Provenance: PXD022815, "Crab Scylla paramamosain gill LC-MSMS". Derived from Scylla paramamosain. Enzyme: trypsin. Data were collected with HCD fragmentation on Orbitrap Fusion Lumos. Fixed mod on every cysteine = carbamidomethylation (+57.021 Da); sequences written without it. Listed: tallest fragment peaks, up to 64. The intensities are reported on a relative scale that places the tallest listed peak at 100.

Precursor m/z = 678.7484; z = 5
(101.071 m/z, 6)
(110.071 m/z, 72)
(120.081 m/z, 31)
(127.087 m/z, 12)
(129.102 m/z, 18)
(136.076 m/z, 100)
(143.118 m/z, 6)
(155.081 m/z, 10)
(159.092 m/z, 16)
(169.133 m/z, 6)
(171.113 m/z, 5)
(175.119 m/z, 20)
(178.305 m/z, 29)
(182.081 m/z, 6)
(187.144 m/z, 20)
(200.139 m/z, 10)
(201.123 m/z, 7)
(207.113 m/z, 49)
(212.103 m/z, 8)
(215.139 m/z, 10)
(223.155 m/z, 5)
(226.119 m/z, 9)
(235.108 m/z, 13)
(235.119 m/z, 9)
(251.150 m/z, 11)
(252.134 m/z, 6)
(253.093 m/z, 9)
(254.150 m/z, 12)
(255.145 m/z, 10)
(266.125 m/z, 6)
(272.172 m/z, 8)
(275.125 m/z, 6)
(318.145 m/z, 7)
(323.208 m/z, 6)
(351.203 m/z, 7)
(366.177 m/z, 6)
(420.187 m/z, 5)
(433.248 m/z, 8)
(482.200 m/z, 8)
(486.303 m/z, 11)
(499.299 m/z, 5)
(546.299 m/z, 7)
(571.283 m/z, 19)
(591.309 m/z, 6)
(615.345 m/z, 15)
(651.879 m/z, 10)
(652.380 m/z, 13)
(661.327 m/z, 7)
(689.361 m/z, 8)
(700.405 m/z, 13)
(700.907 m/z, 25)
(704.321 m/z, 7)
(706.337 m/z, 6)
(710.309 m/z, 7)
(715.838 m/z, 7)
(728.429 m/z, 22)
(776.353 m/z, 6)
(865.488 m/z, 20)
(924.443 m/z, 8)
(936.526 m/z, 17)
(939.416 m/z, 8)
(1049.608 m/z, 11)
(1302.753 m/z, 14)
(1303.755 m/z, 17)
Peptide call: AYTILDHQTDPNNKYDTPPGVLAHLETLPR - 90%
Chemical formula: C151H233N41O48
Intensity explained: 67%
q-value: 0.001
Taxon: Scylla paramamosain
Residues the ladder does not order: A1-Y2, T3-T17, P19-V21, T27-L28
Fragment annotation: immonium Q 101.071; immonium H 110.071; internal PG-CO 127.087; immonium Y 136.076; internal PG 155.081; y1 175.119; internal TI-CO 187.144; a2 207.113; internal PN 212.103; internal TI 215.139; internal HL-CO 223.155; b2 235.108; internal HL 251.150; internal PPG 252.134; internal DH 253.093; internal PGV 254.150; y2-NH3 255.145; internal HQ 266.125; y2 272.172; b3-H2O 318.145; internal PPGV 351.203; internal LDH 366.177; y7(2+) 433.248; internal DHQT 482.200; y4 486.303; y5 615.345; y12(2+) 651.879; y12(2+) iso1 652.380; y13(2+) 700.405; y6 728.429; y7 865.488; y8 936.526; y9 1049.608; y12 1302.753; y12 iso1 1303.755